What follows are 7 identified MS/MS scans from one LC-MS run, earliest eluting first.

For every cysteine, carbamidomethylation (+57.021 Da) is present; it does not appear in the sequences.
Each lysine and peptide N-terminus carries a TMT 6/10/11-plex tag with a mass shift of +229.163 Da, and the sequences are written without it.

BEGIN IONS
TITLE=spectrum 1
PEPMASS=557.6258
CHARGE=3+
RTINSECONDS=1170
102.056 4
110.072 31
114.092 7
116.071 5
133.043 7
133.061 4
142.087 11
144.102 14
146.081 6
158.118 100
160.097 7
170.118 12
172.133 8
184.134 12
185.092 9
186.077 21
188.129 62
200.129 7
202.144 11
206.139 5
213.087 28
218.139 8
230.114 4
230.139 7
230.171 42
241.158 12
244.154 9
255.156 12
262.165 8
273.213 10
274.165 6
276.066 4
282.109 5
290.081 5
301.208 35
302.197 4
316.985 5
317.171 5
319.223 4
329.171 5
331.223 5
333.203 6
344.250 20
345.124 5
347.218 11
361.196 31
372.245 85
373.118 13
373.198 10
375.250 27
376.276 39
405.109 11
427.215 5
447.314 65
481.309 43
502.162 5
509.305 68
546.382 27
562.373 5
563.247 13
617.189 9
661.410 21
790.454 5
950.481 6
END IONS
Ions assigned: 376.28 = y1, 447.31 = y2, 546.38 = y3, 661.41 = y4, 790.45 = y5, 950.48 = y6, 301.21 = b1, 372.25 = b2, 509.31 = b3, 255.16 = b3++, 361.20 = b5++, 563.25 = b8++, 273.21 = a1, 344.25 = a2, 481.31 = a3, 185.09 = int. PD-CO, 213.09 = int. PD, 276.07 = int. DC, 290.08 = int. CE, 373.12 = int. PDC, 405.11 = int. DCE, 502.16 = int. PDCE, 617.19 = int. PDCED, 102.06 = immonium E, 110.07 = immonium H, 133.04 = immonium C(cam), 230.17 = cleaved tag
Candidates, best first:
#1 AAHPDCEDVAK	0.99
PTMs: only the fixed ones
Intensity explained: 59%
Cleavages seen: 9 of 10
From protein: Armadillo repeat-containing protein 6 (Armc6, Q8BNU0)
Order not shown by the fragments: P4-D5

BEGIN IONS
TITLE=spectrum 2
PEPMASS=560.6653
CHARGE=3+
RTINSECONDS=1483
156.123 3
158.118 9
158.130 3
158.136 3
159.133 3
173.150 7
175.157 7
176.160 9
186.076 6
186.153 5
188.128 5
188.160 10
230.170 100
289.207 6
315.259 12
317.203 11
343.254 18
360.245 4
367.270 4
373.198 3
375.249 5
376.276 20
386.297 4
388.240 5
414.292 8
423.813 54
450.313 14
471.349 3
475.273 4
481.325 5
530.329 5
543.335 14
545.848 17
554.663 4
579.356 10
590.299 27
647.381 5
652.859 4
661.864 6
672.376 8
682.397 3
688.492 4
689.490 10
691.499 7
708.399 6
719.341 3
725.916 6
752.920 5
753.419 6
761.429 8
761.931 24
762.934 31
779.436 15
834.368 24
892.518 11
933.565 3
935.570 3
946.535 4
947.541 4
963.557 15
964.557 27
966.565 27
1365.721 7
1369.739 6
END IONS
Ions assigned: 376.28 = y1, 367.27 = y2++, 423.81 = y3++, 481.33 = y4++, 545.85 = y5++, 682.40 = y8++, 317.20 = b1, 388.24 = b2, 475.27 = b3, 590.30 = b4, 719.34 = b5, 834.37 = b6, 652.86 = b8++, 289.21 = a1, 360.25 = a2, 554.66 = parent-H2O+++, 230.17 = cleaved tag
Candidates, best first:
#1 SASDEDLKK	0.99
PTMs: only the fixed ones
Intensity explained: 42%
Cleavages seen: 8 of 8
From protein: DnaJ homolog subfamily B member 12 (Dnajb12, Q9QYI4)
Order not shown by the fragments: none

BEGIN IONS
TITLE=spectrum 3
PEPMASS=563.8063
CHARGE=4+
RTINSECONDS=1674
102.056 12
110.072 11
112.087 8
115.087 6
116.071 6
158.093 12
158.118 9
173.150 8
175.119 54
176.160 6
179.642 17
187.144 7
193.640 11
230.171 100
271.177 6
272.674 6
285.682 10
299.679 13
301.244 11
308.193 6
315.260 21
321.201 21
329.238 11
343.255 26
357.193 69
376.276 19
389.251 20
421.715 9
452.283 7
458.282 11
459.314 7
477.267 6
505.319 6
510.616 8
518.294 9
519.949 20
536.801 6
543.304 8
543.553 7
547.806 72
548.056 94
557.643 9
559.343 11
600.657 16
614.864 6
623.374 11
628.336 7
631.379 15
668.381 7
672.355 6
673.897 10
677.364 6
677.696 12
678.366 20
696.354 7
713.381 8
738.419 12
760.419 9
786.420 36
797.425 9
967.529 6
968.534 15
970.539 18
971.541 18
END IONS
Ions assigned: 175.12 = y1, 389.25 = y3, 518.29 = y4, 631.38 = y5, 760.42 = y6, 559.34 = y7++, 623.37 = y8++, 673.90 = y9++, 738.42 = y10++, 193.64 = b1++, 158.09 = y1-NH3, 271.18 = y2-NH3, 614.86 = y8-NH3++, 713.38 = b4-CH4SO, 547.81 = parent-CH4SO++++, 102.06 = immonium E, 112.09 = immonium R-NH3, 230.17 = cleaved tag, 548.06 = parent-CH4SO++++ isotope
Candidates, best first:
#1 RM[Oxidation]EDETQKELETLR	0.99
PTMs: oxidation on M2
Intensity explained: 46%
Cleavages seen: 10 of 13
From protein: Phosphatidylinositol transfer protein beta isoform (Pitpnb, Q8JZZ5)
Order not shown by the fragments: M2-D4, T12-L13

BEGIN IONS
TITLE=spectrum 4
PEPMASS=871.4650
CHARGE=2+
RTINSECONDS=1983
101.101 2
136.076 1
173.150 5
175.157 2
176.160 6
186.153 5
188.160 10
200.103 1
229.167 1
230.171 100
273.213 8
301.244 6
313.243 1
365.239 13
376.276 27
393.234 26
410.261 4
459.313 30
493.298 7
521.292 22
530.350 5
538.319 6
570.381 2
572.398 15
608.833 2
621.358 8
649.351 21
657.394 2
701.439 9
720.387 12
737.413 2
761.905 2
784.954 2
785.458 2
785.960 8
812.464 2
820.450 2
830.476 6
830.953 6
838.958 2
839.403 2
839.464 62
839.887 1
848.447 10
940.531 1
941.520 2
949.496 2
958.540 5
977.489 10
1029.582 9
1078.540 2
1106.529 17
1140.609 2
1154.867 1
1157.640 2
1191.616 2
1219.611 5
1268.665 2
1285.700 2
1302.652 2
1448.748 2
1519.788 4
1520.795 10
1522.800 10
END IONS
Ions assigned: 376.28 = y1, 393.23 = b1, 521.29 = b2, 649.35 = b3, 720.39 = b4, 848.45 = b5, 977.49 = b6, 1106.53 = b7, 1219.61 = b8, 459.31 = y2-CH4SO, 572.40 = y3-CH4SO, 701.44 = y4-CH4SO, 958.54 = y6-CH4SO, 1029.58 = y7-CH4SO, 1157.64 = y8-CH4SO, 1285.70 = y9-CH4SO, 1302.65 = b9-CH4SO, 365.24 = a1, 493.30 = a2, 621.36 = a3, 820.45 = a5, 949.50 = a6, 1078.54 = a7, 1191.62 = a8, 839.46 = parent-CH4SO++, 136.08 = immonium Y, 230.17 = cleaved tag
Candidates, best first:
#1 YQQAQEEIM[Oxidation]K	0.99
PTMs: oxidation on M9
Intensity explained: 75%
Cleavages seen: 9 of 9
From protein: Ankycorbin (Rai14, Q9EP71)
Order not shown by the fragments: none

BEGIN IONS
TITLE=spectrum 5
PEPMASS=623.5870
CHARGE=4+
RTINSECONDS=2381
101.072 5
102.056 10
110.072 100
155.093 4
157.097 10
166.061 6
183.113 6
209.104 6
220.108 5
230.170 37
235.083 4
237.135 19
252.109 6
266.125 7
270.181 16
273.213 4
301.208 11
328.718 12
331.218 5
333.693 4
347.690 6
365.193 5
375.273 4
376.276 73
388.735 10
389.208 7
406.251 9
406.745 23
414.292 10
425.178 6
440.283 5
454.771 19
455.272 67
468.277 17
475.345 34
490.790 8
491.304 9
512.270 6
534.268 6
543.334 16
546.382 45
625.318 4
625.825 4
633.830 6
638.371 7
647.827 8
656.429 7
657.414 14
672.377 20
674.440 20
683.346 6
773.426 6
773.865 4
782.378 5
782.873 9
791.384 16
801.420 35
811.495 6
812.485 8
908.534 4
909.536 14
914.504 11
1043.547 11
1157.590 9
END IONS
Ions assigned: 376.28 = y1, 475.35 = y2, 546.38 = y3, 674.44 = y4, 811.50 = y5, 406.25 = y5++, 301.21 = b1, 414.29 = b2, 543.33 = b3, 672.38 = b4, 801.42 = b5, 914.50 = b6, 1043.55 = b7, 1157.59 = b8, 647.83 = b9++, 683.35 = b10++, 791.38 = b12++, 656.43 = y4-H2O, 657.41 = y4-NH3, 782.38 = b12-H2O++, 782.87 = b12-NH3++, 273.21 = a1, 773.43 = a5, 209.10 = int. HA, 237.14 = int. VH, 252.11 = int. NH, 266.13 = int. HQ, 365.19 = int. VHQ, 425.18 = int. HATD, 101.07 = immonium Q, 102.06 = immonium E, 110.07 = immonium H, 230.17 = cleaved tag
Candidates, best first:
#1 ALEEEIENHATDVHQAVK	0.99
PTMs: only the fixed ones
Intensity explained: 65%
Cleavages seen: 16 of 17
From protein: Microtubule-actin cross-linking factor 1, isoforms 6/7 (Macf1, Q69ZZ9)
Order not shown by the fragments: T11-D12

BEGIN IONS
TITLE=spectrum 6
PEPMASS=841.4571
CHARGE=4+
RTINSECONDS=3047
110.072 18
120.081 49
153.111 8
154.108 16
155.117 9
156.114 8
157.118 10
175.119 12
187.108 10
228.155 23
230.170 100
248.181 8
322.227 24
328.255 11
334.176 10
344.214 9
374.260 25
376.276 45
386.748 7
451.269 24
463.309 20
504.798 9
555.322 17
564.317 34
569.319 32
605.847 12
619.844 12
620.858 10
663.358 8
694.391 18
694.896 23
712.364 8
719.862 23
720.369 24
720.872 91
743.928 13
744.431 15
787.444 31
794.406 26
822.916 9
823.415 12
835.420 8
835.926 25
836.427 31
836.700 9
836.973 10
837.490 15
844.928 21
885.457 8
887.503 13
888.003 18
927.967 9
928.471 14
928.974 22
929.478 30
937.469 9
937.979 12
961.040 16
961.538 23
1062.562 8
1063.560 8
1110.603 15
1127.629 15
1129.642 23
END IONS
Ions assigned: 376.28 = y1, 1129.64 = y7, 344.21 = b1, 504.80 = b5++, 569.32 = b6++, 619.84 = b7++, 663.36 = b8++, 720.87 = b9++, 794.41 = b10++, 844.93 = b11++, 937.98 = b13++, 712.36 = b9-NH3++, 835.93 = b11-H2O++, 885.46 = b12-H2O++, 928.97 = b13-H2O++, 334.18 = int. SVF, 120.08 = immonium F, 230.17 = cleaved tag, 836.43 = b11-H2O++ isotope, 929.48 = b13-H2O++ isotope
Candidates, best first:
#1 NKYGSETSDFTVSVFIPEEELRK	0.99
PTMs: only the fixed ones
Intensity explained: 46%
Cleavages seen: 11 of 22
From protein: Myomesin-1 (Myom1, Q62234)
Order not shown by the fragments: K2-S5, V12-S13, V14-I16, P17-R22

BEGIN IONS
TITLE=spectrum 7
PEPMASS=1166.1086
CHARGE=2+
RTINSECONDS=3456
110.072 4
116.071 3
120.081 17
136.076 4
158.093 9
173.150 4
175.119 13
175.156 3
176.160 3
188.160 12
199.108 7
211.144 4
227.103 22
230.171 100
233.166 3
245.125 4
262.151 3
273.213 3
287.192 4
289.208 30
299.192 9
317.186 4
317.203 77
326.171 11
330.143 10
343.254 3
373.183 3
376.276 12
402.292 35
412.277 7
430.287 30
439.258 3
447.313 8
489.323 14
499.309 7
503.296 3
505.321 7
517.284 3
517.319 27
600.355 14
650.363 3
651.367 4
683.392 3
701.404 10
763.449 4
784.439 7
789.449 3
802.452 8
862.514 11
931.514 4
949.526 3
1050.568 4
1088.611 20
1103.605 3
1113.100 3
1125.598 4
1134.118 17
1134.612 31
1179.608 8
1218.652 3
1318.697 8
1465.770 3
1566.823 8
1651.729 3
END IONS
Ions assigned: 175.12 = y1, 262.15 = y2, 503.30 = y4, 650.36 = y5, 763.45 = y6, 862.51 = y7, 1088.61 = y9, 1318.70 = y11, 1465.77 = y12, 1566.82 = y13, 317.20 = b1, 430.29 = b2, 517.32 = b3, 158.09 = y1-NH3, 245.13 = y2-NH3, 373.18 = y3-NH3, 412.28 = b2-H2O, 499.31 = b3-H2O, 600.36 = b4-CH4SO, 701.40 = b5-CH4SO, 802.45 = b6-CH4SO, 949.53 = b7-CH4SO, 1050.57 = b8-CH4SO, 1179.61 = b9-CH4SO, 289.21 = a1, 402.29 = a2, 489.32 = a3, 1134.12 = parent-CH4SO++, 199.11 = int. EP-CO, 227.10 = int. EP, 326.17 = int. PEV, 439.26 = int. PEVL, 120.08 = immonium F, 230.17 = cleaved tag, 1134.61 = parent-CH4SO++ isotope
Candidates, best first:
#1 SISM[Oxidation]TTFTEPEVLFLQSR	0.98
PTMs: oxidation on M4
Intensity explained: 81%
Cleavages seen: 13 of 17
From protein: Arf-GAP domain and FG repeat-containing protein 2 (Agfg2, Q80WC7)
Order not shown by the fragments: M4-T5, T8-E9, P10-E11, L15-Q16

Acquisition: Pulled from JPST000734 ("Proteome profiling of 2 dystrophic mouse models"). Origin (species): Mus musculus. The enzyme used for digestion was trypsin. The instrument in this experiment was Q Exactive; ions were fragmented by HCD.